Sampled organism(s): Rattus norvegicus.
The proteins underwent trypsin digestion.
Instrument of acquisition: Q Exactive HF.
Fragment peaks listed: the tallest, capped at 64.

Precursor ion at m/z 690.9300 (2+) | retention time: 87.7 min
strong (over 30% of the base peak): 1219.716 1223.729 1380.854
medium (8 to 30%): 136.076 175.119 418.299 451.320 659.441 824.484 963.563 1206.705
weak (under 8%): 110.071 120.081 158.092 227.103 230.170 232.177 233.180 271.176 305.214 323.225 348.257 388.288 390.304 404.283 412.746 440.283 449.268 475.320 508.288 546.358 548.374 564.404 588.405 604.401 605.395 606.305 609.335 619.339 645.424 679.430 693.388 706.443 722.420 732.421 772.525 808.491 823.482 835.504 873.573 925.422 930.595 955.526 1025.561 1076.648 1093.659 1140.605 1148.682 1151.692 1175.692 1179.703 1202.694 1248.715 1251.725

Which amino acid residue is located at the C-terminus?
Arginine (R).

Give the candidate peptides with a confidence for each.
[+304.2071]-LQILTGYLR 0.99

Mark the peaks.
1380.854 is prec, 175.119 is y(1), 136.076 is imm. Y, 963.563 is y(8), 659.441 is b(3), 418.299 is b(1), 546.358 is b(2), 305.214 is tag ion, 930.595 is b(6), 772.525 is b(4), 722.420 is y(6), 390.304 is a(1), 835.504 is y(7), 1093.659 is b(7), 271.176 is y(2)-17, 609.335 is y(5), 873.573 is b(5), 158.092 is y(1)-17, 508.288 is y(4)

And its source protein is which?
G patch domain-containing protein 11 (Gpatch11, F1LV52), residues 224 to 232.

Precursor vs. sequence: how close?
From the calculated m/z, 690.9303, an error of -0.5 ppm follows.